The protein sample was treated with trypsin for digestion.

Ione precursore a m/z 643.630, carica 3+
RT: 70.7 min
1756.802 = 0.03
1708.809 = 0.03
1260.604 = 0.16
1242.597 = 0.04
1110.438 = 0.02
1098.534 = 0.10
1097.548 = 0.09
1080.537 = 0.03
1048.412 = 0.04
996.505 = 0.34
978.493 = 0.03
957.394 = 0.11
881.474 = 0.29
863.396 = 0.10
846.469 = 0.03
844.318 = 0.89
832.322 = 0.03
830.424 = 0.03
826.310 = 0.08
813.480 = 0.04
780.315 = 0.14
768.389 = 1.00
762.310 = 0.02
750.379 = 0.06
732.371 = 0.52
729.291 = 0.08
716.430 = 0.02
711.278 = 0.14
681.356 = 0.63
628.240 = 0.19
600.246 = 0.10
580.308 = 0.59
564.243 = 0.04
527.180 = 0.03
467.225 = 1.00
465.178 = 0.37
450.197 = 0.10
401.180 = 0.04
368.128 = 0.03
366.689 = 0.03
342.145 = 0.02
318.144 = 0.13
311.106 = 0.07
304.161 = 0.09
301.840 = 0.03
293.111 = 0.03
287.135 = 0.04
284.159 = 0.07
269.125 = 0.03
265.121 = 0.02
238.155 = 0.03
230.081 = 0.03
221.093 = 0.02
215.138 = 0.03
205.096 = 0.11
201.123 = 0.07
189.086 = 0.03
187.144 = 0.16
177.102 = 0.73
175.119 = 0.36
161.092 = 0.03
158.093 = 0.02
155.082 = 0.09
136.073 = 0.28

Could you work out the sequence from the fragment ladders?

Neutral precursor mass: 1927.868 Da, from m/z 643.630 at charge 3+.

y ions: C-terminus first, starting mass water plus a proton (19.018):
y1 175.119: +156.101 = R
y2 304.161: +129.042 = E
y3 467.225: +163.064 = Y
y4 580.308: +113.083 = L/I
y5 681.356: +101.048 = T
y6 768.389: +87.033 = S
y7 881.474: +113.085 = L/I
y8 996.505: +115.031 = D
y9 1097.548: +101.043 = T
y10 1260.604: +163.056 = Y
What remains between the final y ion and the whole peptide (MH+)? 668.27 = residues left unassigned

The b ladder begins at 1.007 (a proton) and is read from the N-terminus:
b2 205.096: +204.089 = perhaps F + G (order unknown)
b ion 832.322: +627.226 = residues left unassigned
b ion 1048.412: +216.090 = perhaps D + T, or E + S (order unknown)

From b 205.096, y 1260.604 and the neutral mass: 464.18 = residues left unassigned

That gives [204.089 Da][464.18 Da]YTDLSTLYER; these steps do not settle the rest. I and L are not distinguished.

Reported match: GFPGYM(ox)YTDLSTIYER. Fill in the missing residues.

GF weighs 204.090, for the gap of 204.089.
PGYM(ox) weighs 464.173, for the gap of 464.18.
Its calculated mass is 1927.866 Da, and the precursor gives 1927.868.

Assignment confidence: 99%
Ions assigned:
y1+	175.12
y2+	304.16
y3+	467.23
y4+	580.31
y5+	681.36
y6+	768.39
y7+	881.47
y8+	996.51
y9+	1097.55
y10+	1260.60
b2+	205.10
b7+	832.32
b9+	1048.41
y1-NH3+	158.09
y2-NH3+	287.14
y3-NH3+	450.20
y6-H2O+	750.38
y8-H2O+	978.49
y10-H2O+	1242.60
a2+	177.10
int. PG	155.08
int. ST-CO	161.09
int. TI-CO	187.14
int. ST	189.09
int. LS	201.12
int. TI	215.14
int. GY	221.09
int. YE	293.11
int. YM(ox)	311.11
int. PGY	318.14
int. GYM(ox)	368.13
int. PGYM(ox)	465.18
int. M(ox)YTD	527.18
int. PGYM(ox)Y	628.24
int. PGYM(ox)YT	729.29
immonium Y	136.07